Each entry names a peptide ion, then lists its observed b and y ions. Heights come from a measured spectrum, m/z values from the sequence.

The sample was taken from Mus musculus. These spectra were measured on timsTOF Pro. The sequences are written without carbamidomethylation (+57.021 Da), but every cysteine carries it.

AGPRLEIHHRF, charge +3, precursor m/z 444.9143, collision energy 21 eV
298.66 33 y4++
312.68 12 b6++
322.19 44 y2
355.20 39 y5++
369.22 8 b7++
382.22 18 b4
419.72 9 y6++
437.75 35 b8++
459.25 100 y3
476.26 9 y7++
495.30 9 b5
506.28 10 b9++
554.31 8 y8++
584.33 5 b10++
596.31 59 y4
602.84 16 y9++
624.35 88 b6
631.35 35 y10++
709.39 15 y5
737.43 66 b7
838.43 3 y6
874.49 8 b8
951.52 7 y7
1011.55 1 b9

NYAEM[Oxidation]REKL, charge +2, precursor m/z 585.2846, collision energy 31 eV
349.15 31 b3
478.19 39 b4
545.34 14 y4
625.23 28 b5
692.38 29 y5
781.33 20 b6
821.42 47 y6
892.46 100 y7
910.37 24 b7
1055.52 4 y8

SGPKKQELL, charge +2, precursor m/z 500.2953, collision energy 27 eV
370.21 74 b4
498.30 54 b5
626.36 100 b6
630.38 30 y5
755.40 93 b7
758.48 85 y6
855.53 11 y7
868.49 22 b8